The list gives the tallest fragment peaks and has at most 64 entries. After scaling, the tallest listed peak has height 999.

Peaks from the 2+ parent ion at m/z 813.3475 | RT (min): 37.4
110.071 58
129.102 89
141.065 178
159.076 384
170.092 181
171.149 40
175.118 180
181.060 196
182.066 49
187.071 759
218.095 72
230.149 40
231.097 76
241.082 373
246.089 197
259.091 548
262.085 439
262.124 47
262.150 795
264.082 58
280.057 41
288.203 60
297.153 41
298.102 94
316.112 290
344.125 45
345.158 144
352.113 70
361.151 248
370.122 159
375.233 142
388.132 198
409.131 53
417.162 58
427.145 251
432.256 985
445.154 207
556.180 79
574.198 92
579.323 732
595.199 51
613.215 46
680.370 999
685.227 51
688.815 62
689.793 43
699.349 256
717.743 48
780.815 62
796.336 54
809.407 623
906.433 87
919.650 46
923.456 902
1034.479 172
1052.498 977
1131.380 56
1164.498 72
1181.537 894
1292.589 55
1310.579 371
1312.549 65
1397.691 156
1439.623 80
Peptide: GEEEEENETFGLSR (0.99)
Elemental formula: C66H100N18O30
Error: -3.0 ppm
Intensity explained: 77%
Cleavages seen: 12 of 13
Protein match: Nexilin (NEXN, Q0ZGT2)
Organism: Homo sapiens
Precursor neutral mass: 1624.680 Da
Matched peaks:
- 680.37: y(6)+
- 432.26: y(4)+
- 1052.50: y(9)+
- 923.46: y(8)+
- 1181.54: y(10)+
- 262.15: y(2)+
- 187.07: b(2)+
- 579.32: y(5)+
- 809.41: y(7)+
- 259.09: int(EE)
- 159.08: a(2)+
- 241.08: int(EE-H2O)
- 1310.58: y(11)+
- 316.11: b(3)+
- 427.15: b(4)-H2O+
- 445.15: b(4)+
- 388.13: int(EEE)
- 175.12: y(1)+
- 1034.48: y(9)-H2O+
- 370.12: int(EEE-H2O)
- 375.23: y(3)+
- 298.10: b(3)-H2O+
- 574.20: b(5)+
- 906.43: y(8)-NH3+
- 1439.62: y(12)+
- 556.18: b(5)-H2O+
- 231.10: int(ET)
- 417.16: a(4)+
- 685.23: b(6)-H2O+

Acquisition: Sample origin: Homo sapiens. Spectra were acquired by HCD fragmentation.